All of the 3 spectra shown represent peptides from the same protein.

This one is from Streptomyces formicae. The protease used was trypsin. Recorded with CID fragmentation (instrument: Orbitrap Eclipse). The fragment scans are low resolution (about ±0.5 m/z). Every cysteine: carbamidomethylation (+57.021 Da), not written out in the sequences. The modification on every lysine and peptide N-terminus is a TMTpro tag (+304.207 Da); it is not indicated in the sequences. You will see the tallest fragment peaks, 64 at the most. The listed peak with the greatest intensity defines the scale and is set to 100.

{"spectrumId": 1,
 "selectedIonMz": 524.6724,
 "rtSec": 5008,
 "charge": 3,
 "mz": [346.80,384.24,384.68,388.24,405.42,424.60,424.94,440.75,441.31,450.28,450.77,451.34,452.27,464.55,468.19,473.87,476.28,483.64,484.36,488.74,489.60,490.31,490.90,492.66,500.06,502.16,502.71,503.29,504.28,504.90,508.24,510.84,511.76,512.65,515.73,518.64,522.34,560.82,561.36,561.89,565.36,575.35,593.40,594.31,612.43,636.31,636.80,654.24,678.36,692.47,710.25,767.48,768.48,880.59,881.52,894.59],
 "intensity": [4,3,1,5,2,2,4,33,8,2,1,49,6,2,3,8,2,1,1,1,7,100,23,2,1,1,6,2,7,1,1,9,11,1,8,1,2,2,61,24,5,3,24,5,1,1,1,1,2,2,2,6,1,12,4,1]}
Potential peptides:
- YSVLLVAAK	99%
Matched peaks: y4++ = 346.80, b4++ = 384.24, b5++ = 440.75, y1+ = 451.34, y1+ isotope = 452.27, b1+ = 468.19, b6++ = 490.31, y2-H2O+ = 504.28, b8++ = 561.36, y3-H2O+ = 575.35, y3+ = 593.40, y3+ isotope = 594.31, b4+ = 767.48, b4+ isotope = 768.48, b5+ = 880.59, b5+ isotope = 881.52

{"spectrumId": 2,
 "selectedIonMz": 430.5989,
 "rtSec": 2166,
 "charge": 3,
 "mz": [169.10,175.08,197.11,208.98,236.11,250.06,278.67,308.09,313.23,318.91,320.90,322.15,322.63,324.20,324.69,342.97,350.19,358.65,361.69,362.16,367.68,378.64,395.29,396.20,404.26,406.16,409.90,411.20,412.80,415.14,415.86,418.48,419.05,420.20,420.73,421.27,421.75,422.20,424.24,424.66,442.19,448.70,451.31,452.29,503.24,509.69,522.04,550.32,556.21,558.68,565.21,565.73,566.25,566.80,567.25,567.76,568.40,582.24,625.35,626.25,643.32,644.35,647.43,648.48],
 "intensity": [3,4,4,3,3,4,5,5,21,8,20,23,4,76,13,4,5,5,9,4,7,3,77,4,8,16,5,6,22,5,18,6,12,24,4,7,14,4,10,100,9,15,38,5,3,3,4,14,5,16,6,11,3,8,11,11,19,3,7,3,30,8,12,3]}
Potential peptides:
- HGGSPVK	99%
Matched peaks: b4-H2O++ = 313.23, b4++ = 322.15, y3++ = 324.20, b5-H2O++ = 361.69, y4++ = 367.68, y6-H2O++ = 415.86, b6++ = 420.20, b1+ = 442.19, y1+ = 451.31, y1+ isotope = 452.29, y2+ = 550.32, b3+ = 556.21, b4-H2O+ = 625.35, b4-H2O+ isotope = 626.25, b4+ = 643.32, b4+ isotope = 644.35, y3+ = 647.43, y3+ isotope = 648.48

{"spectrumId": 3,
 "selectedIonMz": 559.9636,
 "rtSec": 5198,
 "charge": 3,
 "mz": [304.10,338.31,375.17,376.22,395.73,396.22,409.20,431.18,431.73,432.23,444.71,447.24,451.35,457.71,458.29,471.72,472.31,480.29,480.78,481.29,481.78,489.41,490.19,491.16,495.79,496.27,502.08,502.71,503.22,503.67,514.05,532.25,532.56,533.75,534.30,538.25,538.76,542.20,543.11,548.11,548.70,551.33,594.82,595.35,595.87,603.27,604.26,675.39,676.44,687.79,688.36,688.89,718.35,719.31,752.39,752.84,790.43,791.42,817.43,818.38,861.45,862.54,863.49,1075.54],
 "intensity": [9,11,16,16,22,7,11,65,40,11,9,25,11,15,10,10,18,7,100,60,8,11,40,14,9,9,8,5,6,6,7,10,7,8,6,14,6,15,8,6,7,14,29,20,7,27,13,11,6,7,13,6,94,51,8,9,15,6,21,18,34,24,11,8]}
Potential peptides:
- AWLDAVDLDAER	99%
Matched peaks: y2+ = 304.10, y3+ = 375.17, b1+ = 376.22, y7++ = 409.20, b5++ = 431.18, y8++ = 444.71, b6-H2O++ = 471.72, b6++ = 480.78, y4+ = 490.19, y4+ isotope = 491.16, y9++ = 502.71, a2+ = 534.30, b7++ = 538.25, b8++ = 594.82, y5+ = 603.27, y5+ isotope = 604.26, b3+ = 675.39, b3+ isotope = 676.44, b10++ = 688.36, y6+ = 718.35, y6+ isotope = 719.31, b11++ = 752.84, b4+ = 790.43, b4+ isotope = 791.42, y7+ = 817.43, b5+ = 861.45, b7+ = 1075.54

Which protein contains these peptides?
histidine kinase (KY5_5035c, A0A291QF18).

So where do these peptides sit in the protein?
YSVLLVAAK (104-112), AWLDAVDLDAER (376-387), HGGSPVK (412-418).

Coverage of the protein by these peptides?
Coverage = 28/515 residues = 5%.